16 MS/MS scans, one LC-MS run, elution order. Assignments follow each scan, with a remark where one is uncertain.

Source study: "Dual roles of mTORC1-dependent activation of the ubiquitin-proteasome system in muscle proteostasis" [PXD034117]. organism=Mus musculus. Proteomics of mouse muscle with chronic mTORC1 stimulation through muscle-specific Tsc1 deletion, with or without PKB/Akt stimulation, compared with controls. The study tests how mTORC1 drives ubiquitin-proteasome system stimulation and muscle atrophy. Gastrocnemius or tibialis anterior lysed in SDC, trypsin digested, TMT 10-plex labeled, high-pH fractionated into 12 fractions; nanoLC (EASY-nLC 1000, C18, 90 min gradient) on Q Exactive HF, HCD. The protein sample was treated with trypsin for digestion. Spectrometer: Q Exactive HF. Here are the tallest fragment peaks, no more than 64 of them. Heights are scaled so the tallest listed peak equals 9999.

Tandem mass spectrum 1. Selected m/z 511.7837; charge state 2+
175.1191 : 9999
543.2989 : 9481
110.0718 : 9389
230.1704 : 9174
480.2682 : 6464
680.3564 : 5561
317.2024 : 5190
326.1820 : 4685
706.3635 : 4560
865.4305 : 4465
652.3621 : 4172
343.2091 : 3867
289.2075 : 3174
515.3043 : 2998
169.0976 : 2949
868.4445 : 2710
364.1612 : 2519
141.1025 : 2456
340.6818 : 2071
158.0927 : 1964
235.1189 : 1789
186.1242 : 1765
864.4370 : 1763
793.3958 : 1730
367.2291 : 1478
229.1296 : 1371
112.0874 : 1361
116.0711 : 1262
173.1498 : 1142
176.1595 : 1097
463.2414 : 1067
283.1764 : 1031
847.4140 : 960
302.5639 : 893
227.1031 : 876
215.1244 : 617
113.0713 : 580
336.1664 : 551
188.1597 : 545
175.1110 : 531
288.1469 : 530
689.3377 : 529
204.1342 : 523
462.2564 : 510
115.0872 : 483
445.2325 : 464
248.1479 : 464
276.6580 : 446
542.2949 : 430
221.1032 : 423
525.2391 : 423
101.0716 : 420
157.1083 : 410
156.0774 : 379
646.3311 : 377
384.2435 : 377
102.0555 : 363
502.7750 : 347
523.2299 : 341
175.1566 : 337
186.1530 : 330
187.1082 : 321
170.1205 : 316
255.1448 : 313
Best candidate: (tmt)-SPEHPAR
Confidence in the match: low, 40%
Could also be: something else, low, 60%
Fragment assignments:
175.1191 : 9999 (y1+)
543.2989 : 9481 (b3+)
110.0718 : 9389 (imm. H)
230.1704 : 9174 (cleaved tag)
480.2682 : 6464 (y4+)
680.3564 : 5561 (b4+)
317.2024 : 5190 (b1+)
326.1820 : 4685 (y3-NH3+)
706.3635 : 4560 (y6+)
865.4305 : 4465 (?)
652.3621 : 4172 (a4+)
343.2091 : 3867 (y3+)
289.2075 : 3174 (a1+)
515.3043 : 2998 (a3+)
169.0976 : 2949 (int. PA)
868.4445 : 2710 (?)
364.1612 : 2519 (int. PEH)
141.1025 : 2456 (int. PA-CO)
340.6818 : 2071 (b4++)
158.0927 : 1964 (y1-NH3+)
235.1189 : 1789 (int. HP)
186.1242 : 1765 (?)
864.4370 : 1763 (?)
793.3958 : 1730 (?)
367.2291 : 1478 (?)
229.1296 : 1371 (y2-NH3+)
112.0874 : 1361 (imm. R-NH3)
116.0711 : 1262 (?)
173.1498 : 1142 (?)
176.1595 : 1097 (?)
463.2414 : 1067 (y4-NH3+)
283.1764 : 1031 (?)
847.4140 : 960 (?)
302.5639 : 893 (?)
227.1031 : 876 (int. PE)
215.1244 : 617 (?)
113.0713 : 580 (?)
336.1664 : 551 (?)
188.1597 : 545 (?)
175.1110 : 531 (?)
288.1469 : 530 (?)
689.3377 : 529 (y6-NH3+)
204.1342 : 523 (?)
462.2564 : 510 (y4-H2O+)
115.0872 : 483 (?)
445.2325 : 464 (?)
248.1479 : 464 (?)
276.6580 : 446 (?)
542.2949 : 430 (?)
221.1032 : 423 (?)
525.2391 : 423 (?)
101.0716 : 420 (?)
157.1083 : 410 (y1-H2O+)
156.0774 : 379 (?)
646.3311 : 377 (?)
384.2435 : 377 (?)
102.0555 : 363 (imm. E)
502.7750 : 347 (precursor-H2O++)
523.2299 : 341 (?)
175.1566 : 337 (?)
186.1530 : 330 (?)
187.1082 : 321 (?)
170.1205 : 316 (?)
255.1448 : 313 (?)

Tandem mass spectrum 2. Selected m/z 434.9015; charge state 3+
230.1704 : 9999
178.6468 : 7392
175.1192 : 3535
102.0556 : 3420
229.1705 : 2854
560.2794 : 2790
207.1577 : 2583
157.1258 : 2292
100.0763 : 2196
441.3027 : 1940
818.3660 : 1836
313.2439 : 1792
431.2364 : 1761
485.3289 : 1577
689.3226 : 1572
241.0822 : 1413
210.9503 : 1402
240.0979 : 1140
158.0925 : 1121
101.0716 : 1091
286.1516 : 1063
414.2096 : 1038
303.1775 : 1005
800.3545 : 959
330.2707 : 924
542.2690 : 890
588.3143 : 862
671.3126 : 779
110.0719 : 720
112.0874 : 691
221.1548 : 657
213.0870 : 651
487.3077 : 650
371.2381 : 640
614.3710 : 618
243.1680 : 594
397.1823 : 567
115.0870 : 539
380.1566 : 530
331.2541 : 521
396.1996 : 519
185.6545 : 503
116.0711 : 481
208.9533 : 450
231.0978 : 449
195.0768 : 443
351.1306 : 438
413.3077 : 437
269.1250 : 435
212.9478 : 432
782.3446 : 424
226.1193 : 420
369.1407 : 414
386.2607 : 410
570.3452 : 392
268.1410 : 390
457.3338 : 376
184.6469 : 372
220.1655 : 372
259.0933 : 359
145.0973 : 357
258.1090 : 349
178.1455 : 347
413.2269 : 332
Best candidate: no confident match

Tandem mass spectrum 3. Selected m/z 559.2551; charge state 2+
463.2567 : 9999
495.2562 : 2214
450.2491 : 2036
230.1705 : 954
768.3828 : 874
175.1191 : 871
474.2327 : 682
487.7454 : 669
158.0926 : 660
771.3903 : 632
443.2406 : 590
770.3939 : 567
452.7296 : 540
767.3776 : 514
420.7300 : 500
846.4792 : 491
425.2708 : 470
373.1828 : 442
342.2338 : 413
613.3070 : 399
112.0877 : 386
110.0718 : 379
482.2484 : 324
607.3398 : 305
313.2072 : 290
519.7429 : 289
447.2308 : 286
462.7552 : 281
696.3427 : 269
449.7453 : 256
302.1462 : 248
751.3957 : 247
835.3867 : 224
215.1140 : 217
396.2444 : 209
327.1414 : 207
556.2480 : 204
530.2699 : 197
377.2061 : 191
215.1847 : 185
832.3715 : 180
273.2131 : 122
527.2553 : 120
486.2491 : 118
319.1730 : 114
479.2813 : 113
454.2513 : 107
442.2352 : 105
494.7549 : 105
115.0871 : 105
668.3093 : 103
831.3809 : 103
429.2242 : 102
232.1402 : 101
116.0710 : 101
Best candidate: no confident match

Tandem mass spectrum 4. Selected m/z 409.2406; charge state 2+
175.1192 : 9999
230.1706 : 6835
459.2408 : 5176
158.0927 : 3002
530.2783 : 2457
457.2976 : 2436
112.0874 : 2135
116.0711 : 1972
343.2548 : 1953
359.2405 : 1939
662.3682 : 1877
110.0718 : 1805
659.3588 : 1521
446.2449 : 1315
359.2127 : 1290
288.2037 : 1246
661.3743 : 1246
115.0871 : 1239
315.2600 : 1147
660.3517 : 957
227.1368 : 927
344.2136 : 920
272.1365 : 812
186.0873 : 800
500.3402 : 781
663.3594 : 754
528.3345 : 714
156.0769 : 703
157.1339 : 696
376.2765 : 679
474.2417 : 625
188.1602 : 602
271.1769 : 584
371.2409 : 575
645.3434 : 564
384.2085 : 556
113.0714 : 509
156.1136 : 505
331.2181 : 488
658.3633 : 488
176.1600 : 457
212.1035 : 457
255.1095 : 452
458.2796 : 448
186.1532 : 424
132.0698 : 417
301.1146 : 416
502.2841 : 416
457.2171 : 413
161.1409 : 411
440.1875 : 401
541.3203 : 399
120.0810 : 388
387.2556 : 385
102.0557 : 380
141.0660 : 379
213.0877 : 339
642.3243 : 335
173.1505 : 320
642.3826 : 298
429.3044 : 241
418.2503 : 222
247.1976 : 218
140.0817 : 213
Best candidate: none found

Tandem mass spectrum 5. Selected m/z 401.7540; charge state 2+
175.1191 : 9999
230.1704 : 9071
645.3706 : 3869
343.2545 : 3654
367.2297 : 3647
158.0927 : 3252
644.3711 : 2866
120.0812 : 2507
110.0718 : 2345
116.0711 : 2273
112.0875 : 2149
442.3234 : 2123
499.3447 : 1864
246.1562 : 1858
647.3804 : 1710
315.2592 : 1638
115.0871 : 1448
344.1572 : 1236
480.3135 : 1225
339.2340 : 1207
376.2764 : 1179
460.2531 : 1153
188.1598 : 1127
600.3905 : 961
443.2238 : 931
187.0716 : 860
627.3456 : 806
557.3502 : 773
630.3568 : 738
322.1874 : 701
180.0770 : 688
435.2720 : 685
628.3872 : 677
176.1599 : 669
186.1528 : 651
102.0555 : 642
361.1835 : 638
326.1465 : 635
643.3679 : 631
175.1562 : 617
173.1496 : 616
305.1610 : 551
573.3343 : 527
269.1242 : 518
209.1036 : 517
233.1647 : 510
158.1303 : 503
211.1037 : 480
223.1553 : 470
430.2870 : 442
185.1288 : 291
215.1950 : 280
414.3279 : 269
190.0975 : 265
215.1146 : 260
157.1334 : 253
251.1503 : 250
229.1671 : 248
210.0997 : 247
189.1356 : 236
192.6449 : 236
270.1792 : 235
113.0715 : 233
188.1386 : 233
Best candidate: not identified

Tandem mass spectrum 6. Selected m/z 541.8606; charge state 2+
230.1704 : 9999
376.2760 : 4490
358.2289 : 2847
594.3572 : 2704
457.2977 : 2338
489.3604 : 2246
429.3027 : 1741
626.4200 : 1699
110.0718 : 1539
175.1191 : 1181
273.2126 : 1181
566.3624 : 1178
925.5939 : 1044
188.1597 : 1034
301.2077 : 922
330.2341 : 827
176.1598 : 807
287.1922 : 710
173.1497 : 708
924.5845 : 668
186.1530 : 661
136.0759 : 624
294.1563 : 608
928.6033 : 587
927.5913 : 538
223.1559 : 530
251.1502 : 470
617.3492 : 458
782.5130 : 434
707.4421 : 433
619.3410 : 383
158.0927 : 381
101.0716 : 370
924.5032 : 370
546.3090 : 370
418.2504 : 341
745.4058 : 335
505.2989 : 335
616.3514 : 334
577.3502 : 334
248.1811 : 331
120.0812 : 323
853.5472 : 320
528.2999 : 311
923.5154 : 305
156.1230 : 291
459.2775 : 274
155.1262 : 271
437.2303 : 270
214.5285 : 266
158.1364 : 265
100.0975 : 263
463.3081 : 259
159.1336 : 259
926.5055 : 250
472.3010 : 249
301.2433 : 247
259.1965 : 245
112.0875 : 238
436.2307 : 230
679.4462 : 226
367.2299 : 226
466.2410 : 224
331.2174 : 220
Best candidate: no confident match

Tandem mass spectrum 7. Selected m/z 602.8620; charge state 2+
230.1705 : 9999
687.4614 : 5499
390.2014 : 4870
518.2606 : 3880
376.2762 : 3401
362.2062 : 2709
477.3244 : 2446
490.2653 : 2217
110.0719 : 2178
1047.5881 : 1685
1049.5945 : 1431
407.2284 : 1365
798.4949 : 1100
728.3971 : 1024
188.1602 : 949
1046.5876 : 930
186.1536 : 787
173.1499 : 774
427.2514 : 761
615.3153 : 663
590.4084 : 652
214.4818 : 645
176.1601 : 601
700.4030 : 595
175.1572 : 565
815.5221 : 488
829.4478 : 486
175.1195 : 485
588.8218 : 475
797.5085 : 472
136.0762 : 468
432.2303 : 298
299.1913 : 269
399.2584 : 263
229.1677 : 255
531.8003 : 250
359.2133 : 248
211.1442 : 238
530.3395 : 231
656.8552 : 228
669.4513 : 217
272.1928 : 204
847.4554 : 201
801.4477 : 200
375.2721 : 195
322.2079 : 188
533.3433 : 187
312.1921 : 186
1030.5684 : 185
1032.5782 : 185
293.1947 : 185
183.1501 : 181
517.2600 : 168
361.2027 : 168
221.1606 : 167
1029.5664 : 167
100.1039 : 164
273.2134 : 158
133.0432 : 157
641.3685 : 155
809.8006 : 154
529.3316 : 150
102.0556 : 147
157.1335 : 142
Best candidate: no peptide assigned

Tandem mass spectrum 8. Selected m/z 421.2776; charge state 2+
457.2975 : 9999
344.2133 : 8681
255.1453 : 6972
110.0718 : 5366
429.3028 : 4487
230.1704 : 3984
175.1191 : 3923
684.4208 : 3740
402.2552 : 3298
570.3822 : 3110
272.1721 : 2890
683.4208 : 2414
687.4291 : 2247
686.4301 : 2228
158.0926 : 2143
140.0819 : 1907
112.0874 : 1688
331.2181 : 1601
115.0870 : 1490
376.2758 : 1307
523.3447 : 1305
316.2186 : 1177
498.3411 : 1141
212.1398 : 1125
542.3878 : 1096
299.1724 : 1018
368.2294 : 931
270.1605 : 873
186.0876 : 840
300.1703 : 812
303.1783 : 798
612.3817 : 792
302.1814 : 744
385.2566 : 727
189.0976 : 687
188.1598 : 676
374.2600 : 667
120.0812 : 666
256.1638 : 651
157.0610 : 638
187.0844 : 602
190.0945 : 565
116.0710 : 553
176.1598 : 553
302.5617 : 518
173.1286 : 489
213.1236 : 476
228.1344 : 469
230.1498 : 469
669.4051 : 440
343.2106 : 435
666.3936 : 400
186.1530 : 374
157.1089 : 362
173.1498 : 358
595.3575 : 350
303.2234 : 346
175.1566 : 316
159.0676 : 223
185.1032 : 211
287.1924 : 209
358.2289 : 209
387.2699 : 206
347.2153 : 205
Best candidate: not identified

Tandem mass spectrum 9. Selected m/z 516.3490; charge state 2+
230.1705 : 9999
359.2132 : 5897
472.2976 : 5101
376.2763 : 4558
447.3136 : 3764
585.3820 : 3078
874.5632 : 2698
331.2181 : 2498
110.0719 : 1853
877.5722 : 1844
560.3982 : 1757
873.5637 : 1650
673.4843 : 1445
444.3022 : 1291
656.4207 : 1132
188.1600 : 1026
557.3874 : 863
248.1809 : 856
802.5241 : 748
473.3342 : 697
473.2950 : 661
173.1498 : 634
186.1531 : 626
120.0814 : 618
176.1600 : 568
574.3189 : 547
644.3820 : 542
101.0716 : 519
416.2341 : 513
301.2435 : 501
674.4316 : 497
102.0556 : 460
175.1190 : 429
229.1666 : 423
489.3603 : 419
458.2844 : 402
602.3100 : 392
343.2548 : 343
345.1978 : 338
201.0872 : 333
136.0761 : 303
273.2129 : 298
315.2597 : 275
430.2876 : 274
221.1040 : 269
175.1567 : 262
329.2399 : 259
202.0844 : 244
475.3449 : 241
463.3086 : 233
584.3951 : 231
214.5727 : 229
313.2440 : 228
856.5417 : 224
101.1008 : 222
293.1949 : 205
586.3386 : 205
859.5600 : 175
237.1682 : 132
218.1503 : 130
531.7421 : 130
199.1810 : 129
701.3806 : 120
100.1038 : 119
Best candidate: unassigned

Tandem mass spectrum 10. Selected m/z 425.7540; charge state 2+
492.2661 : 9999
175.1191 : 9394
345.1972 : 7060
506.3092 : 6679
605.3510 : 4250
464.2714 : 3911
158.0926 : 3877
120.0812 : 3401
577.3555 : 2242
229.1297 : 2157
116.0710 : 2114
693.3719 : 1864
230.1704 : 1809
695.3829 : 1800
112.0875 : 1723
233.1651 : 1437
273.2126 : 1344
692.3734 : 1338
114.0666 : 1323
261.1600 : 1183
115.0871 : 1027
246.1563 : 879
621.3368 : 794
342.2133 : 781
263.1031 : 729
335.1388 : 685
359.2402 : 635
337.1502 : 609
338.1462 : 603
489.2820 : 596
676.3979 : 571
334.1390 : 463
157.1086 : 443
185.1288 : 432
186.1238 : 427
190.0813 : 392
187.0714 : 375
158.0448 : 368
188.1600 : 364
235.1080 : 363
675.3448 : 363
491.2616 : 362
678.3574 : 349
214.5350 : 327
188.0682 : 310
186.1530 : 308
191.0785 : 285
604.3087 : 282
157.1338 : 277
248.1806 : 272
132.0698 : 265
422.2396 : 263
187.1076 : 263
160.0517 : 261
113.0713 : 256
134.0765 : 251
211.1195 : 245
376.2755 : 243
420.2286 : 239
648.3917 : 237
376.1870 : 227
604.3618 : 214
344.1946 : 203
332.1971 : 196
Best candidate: none found

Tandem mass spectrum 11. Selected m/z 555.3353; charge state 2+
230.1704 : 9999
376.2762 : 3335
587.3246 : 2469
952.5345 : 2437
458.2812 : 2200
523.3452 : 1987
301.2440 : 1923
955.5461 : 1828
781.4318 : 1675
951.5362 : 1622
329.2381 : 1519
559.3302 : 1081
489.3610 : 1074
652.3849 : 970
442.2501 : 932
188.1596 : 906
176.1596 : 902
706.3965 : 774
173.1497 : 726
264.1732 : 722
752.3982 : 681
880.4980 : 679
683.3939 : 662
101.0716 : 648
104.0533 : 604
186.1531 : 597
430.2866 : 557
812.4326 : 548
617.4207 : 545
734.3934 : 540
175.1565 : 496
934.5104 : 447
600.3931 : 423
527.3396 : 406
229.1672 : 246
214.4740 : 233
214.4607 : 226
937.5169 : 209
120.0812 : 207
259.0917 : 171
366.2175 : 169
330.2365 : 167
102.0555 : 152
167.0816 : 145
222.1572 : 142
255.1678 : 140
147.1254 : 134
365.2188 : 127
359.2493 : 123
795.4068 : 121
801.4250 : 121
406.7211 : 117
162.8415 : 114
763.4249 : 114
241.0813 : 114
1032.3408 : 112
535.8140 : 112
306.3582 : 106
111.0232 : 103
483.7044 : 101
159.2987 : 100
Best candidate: none found

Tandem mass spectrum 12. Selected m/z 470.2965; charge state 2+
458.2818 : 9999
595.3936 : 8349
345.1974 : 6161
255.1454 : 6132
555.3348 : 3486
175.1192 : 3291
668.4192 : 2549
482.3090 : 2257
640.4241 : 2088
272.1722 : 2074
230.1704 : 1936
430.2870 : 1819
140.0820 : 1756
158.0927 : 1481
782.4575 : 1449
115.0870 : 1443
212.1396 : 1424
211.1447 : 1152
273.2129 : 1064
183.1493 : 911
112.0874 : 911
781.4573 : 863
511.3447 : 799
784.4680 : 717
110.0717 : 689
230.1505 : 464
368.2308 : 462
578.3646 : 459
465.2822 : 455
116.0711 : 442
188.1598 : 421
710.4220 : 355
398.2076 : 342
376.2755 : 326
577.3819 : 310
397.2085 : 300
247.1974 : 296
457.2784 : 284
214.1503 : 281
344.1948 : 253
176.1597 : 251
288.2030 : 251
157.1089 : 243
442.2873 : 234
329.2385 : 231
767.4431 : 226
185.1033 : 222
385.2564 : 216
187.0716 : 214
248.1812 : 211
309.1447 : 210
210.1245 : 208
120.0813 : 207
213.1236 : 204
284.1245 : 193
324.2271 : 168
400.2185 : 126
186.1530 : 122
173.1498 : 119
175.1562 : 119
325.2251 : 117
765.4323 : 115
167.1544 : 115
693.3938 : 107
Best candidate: (ac)-SRRLLPR
Confidence in the match: very low, 30%
Could also be: something else, medium, 70%
Fragment assignments:
458.2818 : 9999 (?)
595.3936 : 8349 (?)
345.1974 : 6161 (?)
255.1454 : 6132 (y2-NH3+)
555.3348 : 3486 (b4+)
175.1192 : 3291 (y1+)
668.4192 : 2549 (b5+)
482.3090 : 2257 (?)
640.4241 : 2088 (a5+)
272.1722 : 2074 (y2+)
230.1704 : 1936 (?)
430.2870 : 1819 (?)
140.0820 : 1756 (?)
158.0927 : 1481 (y1-NH3+)
782.4575 : 1449 (?)
115.0870 : 1443 (?)
212.1396 : 1424 (?)
211.1447 : 1152 (?)
273.2129 : 1064 (?)
183.1493 : 911 (?)
112.0874 : 911 (imm. R-NH3)
781.4573 : 863 (?)
511.3447 : 799 (?)
784.4680 : 717 (?)
110.0717 : 689 (?)
230.1505 : 464 (?)
368.2308 : 462 (y3-NH3+)
578.3646 : 459 (?)
465.2822 : 455 (?)
116.0711 : 442 (?)
188.1598 : 421 (?)
710.4220 : 355 (?)
398.2076 : 342 (?)
376.2755 : 326 (?)
577.3819 : 310 (?)
397.2085 : 300 (?)
247.1974 : 296 (?)
457.2784 : 284 (?)
214.1503 : 281 (?)
344.1948 : 253 (?)
176.1597 : 251 (?)
288.2030 : 251 (?)
157.1089 : 243 (y1-H2O+)
442.2873 : 234 (?)
329.2385 : 231 (?)
767.4431 : 226 (?)
185.1033 : 222 (?)
385.2564 : 216 (y3+)
187.0716 : 214 (?)
248.1812 : 211 (?)
309.1447 : 210 (?)
210.1245 : 208 (?)
120.0813 : 207 (?)
213.1236 : 204 (?)
284.1245 : 193 (?)
324.2271 : 168 (int. LLP)
400.2185 : 126 (?)
186.1530 : 122 (?)
173.1498 : 119 (?)
175.1562 : 119 (?)
325.2251 : 117 (?)
765.4323 : 115 (?)
167.1544 : 115 (?)
693.3938 : 107 (?)

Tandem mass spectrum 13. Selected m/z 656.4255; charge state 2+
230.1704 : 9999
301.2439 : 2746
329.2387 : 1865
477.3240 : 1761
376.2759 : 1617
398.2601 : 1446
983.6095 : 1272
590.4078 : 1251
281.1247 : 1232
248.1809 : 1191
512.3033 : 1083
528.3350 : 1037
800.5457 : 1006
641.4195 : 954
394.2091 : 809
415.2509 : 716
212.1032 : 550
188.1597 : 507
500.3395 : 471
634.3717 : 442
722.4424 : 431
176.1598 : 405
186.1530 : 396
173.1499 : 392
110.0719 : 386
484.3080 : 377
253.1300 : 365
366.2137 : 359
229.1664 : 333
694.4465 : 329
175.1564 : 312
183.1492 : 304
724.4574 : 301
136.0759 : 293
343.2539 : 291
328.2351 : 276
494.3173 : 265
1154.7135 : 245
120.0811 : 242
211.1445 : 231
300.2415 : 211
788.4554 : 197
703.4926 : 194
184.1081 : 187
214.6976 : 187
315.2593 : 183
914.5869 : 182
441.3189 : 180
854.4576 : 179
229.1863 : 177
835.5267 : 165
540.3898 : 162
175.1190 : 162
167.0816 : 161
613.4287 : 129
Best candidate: (tmt)-INAPPITK(tmt)
Confidence in the match: medium, 65%
Could also be: something else, very low, 35%
Fragment assignments:
230.1704 : 9999 (cleaved tag)
301.2439 : 2746 (?)
329.2387 : 1865 (?)
477.3240 : 1761 (y2+)
376.2759 : 1617 (y1+)
398.2601 : 1446 (?)
983.6095 : 1272 (?)
590.4078 : 1251 (y3+)
281.1247 : 1232 (?)
248.1809 : 1191 (?)
512.3033 : 1083 (?)
528.3350 : 1037 (b3+)
800.5457 : 1006 (?)
641.4195 : 954 (?)
394.2091 : 809 (?)
415.2509 : 716 (?)
212.1032 : 550 (?)
188.1597 : 507 (?)
500.3395 : 471 (a3+)
634.3717 : 442 (?)
722.4424 : 431 (b5+)
176.1598 : 405 (?)
186.1530 : 396 (?)
173.1499 : 392 (?)
110.0719 : 386 (?)
484.3080 : 377 (?)
253.1300 : 365 (?)
366.2137 : 359 (?)
229.1664 : 333 (?)
694.4465 : 329 (a5+)
175.1564 : 312 (?)
183.1492 : 304 (?)
724.4574 : 301 (?)
136.0759 : 293 (?)
343.2539 : 291 (b1+)
328.2351 : 276 (?)
494.3173 : 265 (?)
1154.7135 : 245 (?)
120.0811 : 242 (?)
211.1445 : 231 (?)
300.2415 : 211 (?)
788.4554 : 197 (?)
703.4926 : 194 (?)
184.1081 : 187 (?)
214.6976 : 187 (?)
315.2593 : 183 (a1+)
914.5869 : 182 (?)
441.3189 : 180 (?)
854.4576 : 179 (?)
229.1863 : 177 (?)
835.5267 : 165 (b6+)
540.3898 : 162 (?)
175.1190 : 162 (?)
167.0816 : 161 (?)
613.4287 : 129 (?)

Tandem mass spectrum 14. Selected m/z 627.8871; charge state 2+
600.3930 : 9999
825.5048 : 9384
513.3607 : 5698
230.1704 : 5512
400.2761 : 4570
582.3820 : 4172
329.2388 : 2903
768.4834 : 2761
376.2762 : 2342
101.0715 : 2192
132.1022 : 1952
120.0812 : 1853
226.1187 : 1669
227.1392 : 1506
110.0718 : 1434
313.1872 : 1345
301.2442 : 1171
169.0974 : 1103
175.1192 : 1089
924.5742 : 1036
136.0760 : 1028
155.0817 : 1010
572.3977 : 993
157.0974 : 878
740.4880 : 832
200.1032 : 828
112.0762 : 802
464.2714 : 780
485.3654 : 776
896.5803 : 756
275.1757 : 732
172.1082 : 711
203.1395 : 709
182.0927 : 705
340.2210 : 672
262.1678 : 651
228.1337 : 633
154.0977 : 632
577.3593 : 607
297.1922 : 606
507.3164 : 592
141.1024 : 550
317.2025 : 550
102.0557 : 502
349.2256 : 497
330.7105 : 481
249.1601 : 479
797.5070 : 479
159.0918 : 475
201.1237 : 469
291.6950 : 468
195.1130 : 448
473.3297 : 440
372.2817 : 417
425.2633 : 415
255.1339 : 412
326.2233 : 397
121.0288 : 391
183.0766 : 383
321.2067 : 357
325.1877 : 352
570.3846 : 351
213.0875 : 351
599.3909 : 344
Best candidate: no peptide assigned

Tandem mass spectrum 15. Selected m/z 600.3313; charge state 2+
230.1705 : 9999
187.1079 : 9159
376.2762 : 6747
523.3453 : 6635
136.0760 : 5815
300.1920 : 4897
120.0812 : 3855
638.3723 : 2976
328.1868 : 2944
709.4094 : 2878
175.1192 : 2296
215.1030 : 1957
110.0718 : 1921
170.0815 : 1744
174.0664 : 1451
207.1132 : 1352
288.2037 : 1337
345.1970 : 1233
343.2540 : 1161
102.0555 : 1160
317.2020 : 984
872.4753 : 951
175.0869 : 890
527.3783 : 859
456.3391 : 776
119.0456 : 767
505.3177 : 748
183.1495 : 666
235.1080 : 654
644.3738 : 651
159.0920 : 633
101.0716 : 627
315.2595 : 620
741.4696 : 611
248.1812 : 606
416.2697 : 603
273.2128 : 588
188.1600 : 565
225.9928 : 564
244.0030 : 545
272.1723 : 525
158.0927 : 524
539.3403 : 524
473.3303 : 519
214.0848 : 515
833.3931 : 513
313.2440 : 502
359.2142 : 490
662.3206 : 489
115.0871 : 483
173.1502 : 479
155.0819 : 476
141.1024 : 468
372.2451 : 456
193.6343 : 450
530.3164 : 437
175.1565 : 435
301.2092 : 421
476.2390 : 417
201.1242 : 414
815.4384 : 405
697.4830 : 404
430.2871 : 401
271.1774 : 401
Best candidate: not identified

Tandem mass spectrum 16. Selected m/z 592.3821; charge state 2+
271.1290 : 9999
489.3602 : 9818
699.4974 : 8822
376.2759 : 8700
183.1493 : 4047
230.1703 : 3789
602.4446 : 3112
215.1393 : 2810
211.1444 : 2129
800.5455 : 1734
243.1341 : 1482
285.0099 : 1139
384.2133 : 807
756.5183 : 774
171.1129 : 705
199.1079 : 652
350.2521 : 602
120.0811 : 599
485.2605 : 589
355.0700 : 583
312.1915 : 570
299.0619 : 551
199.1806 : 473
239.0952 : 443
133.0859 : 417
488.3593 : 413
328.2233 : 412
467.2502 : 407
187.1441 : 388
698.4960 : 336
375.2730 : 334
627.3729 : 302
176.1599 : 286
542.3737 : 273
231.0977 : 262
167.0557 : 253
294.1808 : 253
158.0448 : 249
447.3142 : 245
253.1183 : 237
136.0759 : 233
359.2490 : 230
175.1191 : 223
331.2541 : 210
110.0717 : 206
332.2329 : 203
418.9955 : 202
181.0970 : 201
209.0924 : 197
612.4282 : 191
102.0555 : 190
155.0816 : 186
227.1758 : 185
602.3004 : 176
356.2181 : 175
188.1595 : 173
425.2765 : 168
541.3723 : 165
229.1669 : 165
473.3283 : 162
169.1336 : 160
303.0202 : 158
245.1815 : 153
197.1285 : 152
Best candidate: not identified